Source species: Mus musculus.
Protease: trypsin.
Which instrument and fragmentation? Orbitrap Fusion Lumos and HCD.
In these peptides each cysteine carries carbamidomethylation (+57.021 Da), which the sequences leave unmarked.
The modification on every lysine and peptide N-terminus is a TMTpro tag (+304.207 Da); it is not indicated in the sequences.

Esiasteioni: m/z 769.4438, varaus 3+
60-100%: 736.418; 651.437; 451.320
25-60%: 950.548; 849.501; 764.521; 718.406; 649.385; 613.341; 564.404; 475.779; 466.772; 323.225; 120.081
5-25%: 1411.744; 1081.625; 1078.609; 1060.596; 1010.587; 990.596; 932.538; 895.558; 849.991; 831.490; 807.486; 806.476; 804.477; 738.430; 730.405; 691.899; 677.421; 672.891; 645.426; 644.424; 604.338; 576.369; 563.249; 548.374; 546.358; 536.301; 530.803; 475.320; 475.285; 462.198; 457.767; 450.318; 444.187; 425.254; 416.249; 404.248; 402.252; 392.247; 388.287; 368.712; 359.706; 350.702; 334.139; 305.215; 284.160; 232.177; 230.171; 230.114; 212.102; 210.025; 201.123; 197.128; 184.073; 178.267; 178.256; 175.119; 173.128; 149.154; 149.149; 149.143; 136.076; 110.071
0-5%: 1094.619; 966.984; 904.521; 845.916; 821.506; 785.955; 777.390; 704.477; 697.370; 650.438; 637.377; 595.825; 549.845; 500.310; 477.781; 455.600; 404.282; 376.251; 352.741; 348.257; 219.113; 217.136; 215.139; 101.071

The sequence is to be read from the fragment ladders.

The neutral mass of the precursor (m/z 769.4438, 3+) is 2305.310 Da.

The y-ion series, read from the C-terminus, with a start of 19.018 (water plus a proton):
y1 451.320: +432.302 = K(+304.21)
y2 564.404: +113.084 = L/I
y3 651.437: +87.033 = S
y4 764.521: +113.084 = L/I
y5 895.558: +131.037 = M
y6 1010.587: +115.029 = D
y7 1081.625: +71.038 = A
Final y -> MH+: 1224.69 = a gap, not read here

Here is the b series, read from the N-terminus and starting from a proton (1.007):
b1 392.247: +391.240 = S with the terminal +304.21
b3 536.301: +144.054 = a gap that could be G + S
b4 649.385: +113.084 = L/I
b5 736.418: +87.033 = S
b6 849.501: +113.083 = L/I
b7 950.548: +101.047 = T
b8 1078.609: +128.061 = Q
b? 1411.744: +333.135 = a gap that could be F + W

Between the cleavages of b 1078.609 and y 1081.625, by the precursor mass: 147.09 = F

Partial sequence: S[144.054 Da]LSLTQFADMLSLK. I and L are not distinguished.

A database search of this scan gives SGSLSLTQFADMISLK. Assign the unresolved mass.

144.054 Da is GS, whose residues add up to 144.053.
Whole peptide: calculated 2305.285 Da, measured 2305.310.

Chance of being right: 90%
Assignments:
101.071 → immonium Q
120.081 → immonium F
173.128 → internal-SL-CO
197.128 → internal-LT-H2O
201.123 → internal-SL
212.102 → internal-TQ-H2O
215.139 → internal-LT
219.113 → internal-FA
230.114 → internal-TQ
305.215 → cleaved tag
334.139 → internal-FAD
392.247 → b1
451.320 → y1
462.198 → internal-QFAD
536.301 → b3
564.404 → y2
649.385 → b4
651.437 → y3
718.406 → b5-H2O
736.418 → b5
764.521 → y4
821.506 → a6
831.490 → b6-H2O
849.501 → b6
895.558 → y5
932.538 → b7-H2O
950.548 → b7
1010.587 → y6
1060.596 → b8-H2O
1078.609 → b8
1081.625 → y7
1411.744 → b11